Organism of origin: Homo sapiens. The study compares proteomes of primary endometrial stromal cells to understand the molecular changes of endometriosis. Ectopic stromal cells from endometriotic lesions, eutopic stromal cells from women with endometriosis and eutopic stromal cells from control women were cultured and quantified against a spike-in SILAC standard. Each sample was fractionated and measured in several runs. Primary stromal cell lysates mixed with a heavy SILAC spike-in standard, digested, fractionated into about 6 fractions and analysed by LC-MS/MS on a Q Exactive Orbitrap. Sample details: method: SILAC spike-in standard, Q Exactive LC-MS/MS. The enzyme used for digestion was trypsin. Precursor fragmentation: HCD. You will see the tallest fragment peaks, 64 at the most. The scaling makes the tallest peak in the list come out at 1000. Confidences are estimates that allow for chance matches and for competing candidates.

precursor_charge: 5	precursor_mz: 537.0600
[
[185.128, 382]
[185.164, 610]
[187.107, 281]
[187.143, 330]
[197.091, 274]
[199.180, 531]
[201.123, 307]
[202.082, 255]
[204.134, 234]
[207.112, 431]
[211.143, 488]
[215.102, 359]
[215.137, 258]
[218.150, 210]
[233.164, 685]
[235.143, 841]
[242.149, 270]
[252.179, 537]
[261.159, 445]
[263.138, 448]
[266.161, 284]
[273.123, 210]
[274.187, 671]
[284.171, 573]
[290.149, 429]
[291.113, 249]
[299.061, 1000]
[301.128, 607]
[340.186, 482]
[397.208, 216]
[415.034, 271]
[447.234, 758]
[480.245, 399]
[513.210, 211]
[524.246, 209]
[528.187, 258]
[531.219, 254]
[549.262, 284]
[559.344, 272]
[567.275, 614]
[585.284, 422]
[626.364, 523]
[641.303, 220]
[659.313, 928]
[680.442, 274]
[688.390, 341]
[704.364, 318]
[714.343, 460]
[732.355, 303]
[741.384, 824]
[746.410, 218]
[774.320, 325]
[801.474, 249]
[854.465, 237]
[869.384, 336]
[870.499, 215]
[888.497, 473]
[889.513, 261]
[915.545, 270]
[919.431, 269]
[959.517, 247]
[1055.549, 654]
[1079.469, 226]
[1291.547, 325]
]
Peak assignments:
- y2 +HK, 284.171
- y3 +Y, 447.234
- y5 +PD, 659.313
- y14++, 869.384
- b2 +PL, 211.143
- b3 +E, 340.186
- b4 +G, 397.208
- b6 +TS, 585.284
- b7 +F, 732.355
- y2-H2O, 266.161
- y4-NH3++, 273.123
- y5-H2O, 641.303
- b5-H2O, 480.245
- b6-H2O, 567.275
- b7-H2O, 714.343
- a7, 704.364
- int(PDYH), 513.210
Proposed peptides:
1. PLEGTSFIVDQAN[Deamidated]RPHC[Carbamidomethyl]VPDYHK (tentative, 50%)
2. PLEGTSFIVDQ[Deamidated]ANRPHC[Carbamidomethyl]VPDYHK (tentative, 40%)
The peaks do not settle the modification site.
From protein: Zyxin (ZYX, Q15942)